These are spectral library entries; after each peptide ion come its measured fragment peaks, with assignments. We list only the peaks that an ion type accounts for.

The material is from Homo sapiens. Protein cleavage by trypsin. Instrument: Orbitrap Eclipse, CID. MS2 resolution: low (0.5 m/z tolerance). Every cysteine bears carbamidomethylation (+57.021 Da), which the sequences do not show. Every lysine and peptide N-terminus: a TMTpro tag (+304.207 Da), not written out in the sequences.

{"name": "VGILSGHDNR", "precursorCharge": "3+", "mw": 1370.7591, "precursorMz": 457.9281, "peak_mz": [289.1, 299.6, 343.3, 387.9, 399.8, 541.3, 542.4, 574.4, 575.4, 598.3, 685.3, 686.3, 687.4, 688.3, 774.5, 798.4, 831.5], "relInt": [36, 12, 24, 19, 13, 15, 100, 56, 17, 19, 39, 9, 14, 7, 7, 4, 5], "label": ["y2", "y5(2+)", "y6(2+)", "b5(2+)", "y7(2+)", "y4", "b8(2+)", "b3", "b3 M+1", "y5", "y6", "y6 M+1", "b4", "b4 M+1", "b5", "y7", "b6"]}
Confidence: 99%